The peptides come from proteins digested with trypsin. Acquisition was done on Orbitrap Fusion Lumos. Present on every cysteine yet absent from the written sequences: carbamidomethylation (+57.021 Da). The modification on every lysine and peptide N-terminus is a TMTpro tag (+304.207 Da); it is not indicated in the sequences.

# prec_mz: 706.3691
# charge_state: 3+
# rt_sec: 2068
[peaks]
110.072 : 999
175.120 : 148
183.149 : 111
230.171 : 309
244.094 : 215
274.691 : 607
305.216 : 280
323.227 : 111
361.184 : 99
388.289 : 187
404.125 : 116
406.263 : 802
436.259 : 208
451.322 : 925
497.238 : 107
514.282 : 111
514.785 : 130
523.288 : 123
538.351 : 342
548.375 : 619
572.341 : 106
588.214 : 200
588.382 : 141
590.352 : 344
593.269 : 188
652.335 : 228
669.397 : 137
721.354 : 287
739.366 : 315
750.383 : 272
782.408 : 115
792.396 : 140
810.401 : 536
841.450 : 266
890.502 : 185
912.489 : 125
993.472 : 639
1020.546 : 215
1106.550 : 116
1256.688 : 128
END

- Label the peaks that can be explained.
  - y_1 +K, 451.322
- y_2 +S, 538.351
- y_3 +M, 669.397
- y_5 +GD, 841.450
- y_6 +A, 912.489
- b_1 +T, 406.263
- b_3 +PS, 590.352
- b_4 +C, 750.383
- b_6 +QD, 993.472
- b_7 +I, 1106.550
- b_3-H2O, 572.341
- int(AGD), 244.094
- int(CQD), 404.125
- int(PSCQD), 588.214
- tag ion, 305.216

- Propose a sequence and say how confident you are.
  TPSCQDIVAGDMSK (confidence 99%)